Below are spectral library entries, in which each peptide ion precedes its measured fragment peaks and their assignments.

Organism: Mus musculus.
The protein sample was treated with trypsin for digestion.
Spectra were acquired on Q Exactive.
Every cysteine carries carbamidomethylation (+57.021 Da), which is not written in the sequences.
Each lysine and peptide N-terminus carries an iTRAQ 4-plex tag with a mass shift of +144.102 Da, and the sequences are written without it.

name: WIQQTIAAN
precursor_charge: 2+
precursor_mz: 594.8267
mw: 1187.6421
mass_to_charge: [1043.5410,1026.5260,914.5250,896.5120,833.4060,801.4380,783.4270,782.4240,766.4010,757.4030,719.3500,700.3910,672.3960,670.3810,648.3140,647.3260,589.3590,572.3320,549.2450,544.3380,541.3290,469.1930,461.3000,461.2470,444.2730,434.7620,426.2480,407.2050,401.2220,397.2230,392.2170,383.7040,378.2200,377.1960,355.2460,350.6980,340.1480,331.1890,327.2500,323.1350,316.1130,295.1820,291.2150,286.6690,275.1350,245.0770,242.1630,240.0990,225.1230,212.1030,204.0980,197.1280,187.0710,175.1190,159.0920,158.0920,145.1080,143.0810,136.0760,133.0610,120.0810,110.0710,102.0550,101.0710]
I: [74,6,7,10,12,48,100,6,6,12,13,62,10,6,23,8,16,91,38,9,6,6,9,6,53,11,8,6,18,8,41,11,13,27,7,8,13,45,6,6,11,6,13,11,6,35,6,6,9,15,32,10,28,33,6,7,26,9,10,92,7,10,6,11]
assignment: [null,null,"b6","b6-H2O",null,"b5","b5-H2O",null,null,null,null,"b4","a4",null,null,null,null,"b3",null,"a3",null,null,null,null,"b2",null,null,null,null,null,null,null,null,null,null,null,null,"b1",null,null,null,null,null,null,"y3",null,null,null,null,null,"y2",null,"y2-NH3",null,"W immonium",null,"cleaved tag","internal-AA",null,"y1",null,null,null,"Q immonium"]
Conf.: 0.99

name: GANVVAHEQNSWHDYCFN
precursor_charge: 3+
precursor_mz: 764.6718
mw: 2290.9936
mass_to_charge: [1320.6379,1206.5950,1107.5310,964.4640,947.4920,922.4910,793.4430,751.2830,747.4140,747.3290,732.8740,717.4030,705.3560,700.4470,656.3850,626.3140,617.3100,599.3640,585.3480,584.3950,582.7990,563.9330,558.2600,525.7770,518.2450,516.2600,486.2790,485.3210,477.2950,475.2410,471.3050,461.7470,458.2840,439.1730,438.2830,398.1450,397.2250,387.2110,383.2270,372.2360,363.1980,359.2160,344.2420,291.2150,280.1290,280.1110,275.0800,274.1520,273.1680,267.1090,259.1520,253.0930,251.1020,245.1730,209.1030,181.1080,175.1190,159.0920,145.1080,136.0760,133.0610,133.0430,120.0810,110.0710]
I: [16,6,9,6,7,7,7,7,6,10,16,8,8,17,58,15,17,14,57,8,14,27,9,13,7,8,89,18,16,10,31,14,33,7,6,9,18,54,7,35,18,6,6,26,7,17,6,6,29,7,15,29,6,7,7,7,27,17,16,21,13,13,27,100]
assignment: [null,null,null,null,null,"b8","b7",null,null,null,null,null,null,null,"b6","b11^2","b11-H2O^2",null,"b5",null,"b10^2",null,null,"b9^2",null,null,"b4",null,null,null,null,"b8^2","a4","internal-WHD",null,null,"b7^2","b3",null,null,null,"a3",null,null,"y2",null,null,null,"b2","internal-HE",null,"internal-HD",null,"a2","internal-AH","internal-AH-CO",null,"W immonium","cleaved tag","Y immonium","y1","C(cam) immonium","F immonium","H immonium"]
Conf.: 0.99